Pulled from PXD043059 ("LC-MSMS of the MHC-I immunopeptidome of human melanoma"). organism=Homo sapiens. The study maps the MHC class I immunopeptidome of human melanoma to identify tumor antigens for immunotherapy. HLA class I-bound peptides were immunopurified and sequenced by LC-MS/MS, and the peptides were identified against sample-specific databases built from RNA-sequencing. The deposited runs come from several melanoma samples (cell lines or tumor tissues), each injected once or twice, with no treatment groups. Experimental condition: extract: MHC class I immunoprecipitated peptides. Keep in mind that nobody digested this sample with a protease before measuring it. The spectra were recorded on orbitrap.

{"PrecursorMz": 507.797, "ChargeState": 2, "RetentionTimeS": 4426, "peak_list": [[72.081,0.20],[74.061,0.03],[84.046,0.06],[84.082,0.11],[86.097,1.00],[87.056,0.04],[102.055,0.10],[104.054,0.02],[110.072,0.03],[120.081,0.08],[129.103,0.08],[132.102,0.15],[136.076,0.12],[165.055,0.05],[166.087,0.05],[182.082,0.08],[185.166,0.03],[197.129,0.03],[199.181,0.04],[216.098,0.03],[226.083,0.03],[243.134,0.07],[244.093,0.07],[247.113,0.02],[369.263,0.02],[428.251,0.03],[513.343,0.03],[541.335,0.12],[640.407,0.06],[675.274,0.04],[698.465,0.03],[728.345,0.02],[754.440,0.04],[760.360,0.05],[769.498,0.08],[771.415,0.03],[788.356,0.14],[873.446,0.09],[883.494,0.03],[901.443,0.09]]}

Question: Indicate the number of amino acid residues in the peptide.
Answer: 9 residues long.

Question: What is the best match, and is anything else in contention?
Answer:
#1 KADLLVNEI, near certain, 99%

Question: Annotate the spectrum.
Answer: 72.081 immonium V, 84.046 immonium E-H2O, 84.082 immonium K-NH3, 86.097 immonium L/I, 87.056 immonium N, 102.055 immonium E, 132.102 y_1, 216.098 internal-NE-CO, 226.083 internal-NE-H2O, 243.134 y_2-H2O, 244.093 internal-NE, 428.251 b_4, 513.343 a_5, 541.335 b_5, 640.407 b_6, 754.440 b_7, 883.494 b_8

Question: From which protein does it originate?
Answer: CBY1-interacting BAR domain-containing protein 1 (CIBAR1, A1XBS5), residues 47 to 55.